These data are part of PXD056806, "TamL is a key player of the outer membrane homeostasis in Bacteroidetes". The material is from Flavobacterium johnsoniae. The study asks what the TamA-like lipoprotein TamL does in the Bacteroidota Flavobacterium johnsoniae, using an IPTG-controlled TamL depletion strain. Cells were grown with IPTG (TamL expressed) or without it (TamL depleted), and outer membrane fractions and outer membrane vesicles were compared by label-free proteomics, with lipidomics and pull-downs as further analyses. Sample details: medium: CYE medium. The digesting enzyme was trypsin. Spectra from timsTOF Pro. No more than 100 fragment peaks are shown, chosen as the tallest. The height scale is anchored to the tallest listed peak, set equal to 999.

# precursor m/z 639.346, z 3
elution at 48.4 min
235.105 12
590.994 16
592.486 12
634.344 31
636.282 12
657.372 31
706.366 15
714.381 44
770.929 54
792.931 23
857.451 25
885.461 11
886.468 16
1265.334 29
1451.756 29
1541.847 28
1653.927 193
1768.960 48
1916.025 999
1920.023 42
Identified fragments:
  714.381 y13^2
  770.929 y14^2
  1653.927 y15
  1768.960 y16
  792.931 b14^2
  885.461 b16^2
  235.105 a2
  1916.025 p
Rank 1: FDILDKNERPAATLQGK
Reliability: 0.90
PTMs: none; Molecular formula: C84H138N24O27; Monoisotopic mass: 1915.0163 Da; Explained intensity: 83%; Cleavages seen: 6 of 16; Protein match: Scramblase (SAMN05444388_102618, A0A1M5JN72); Observed mass: 1915.016 Da; Order not fixed by the main ion series: D5-L14, Q15-G16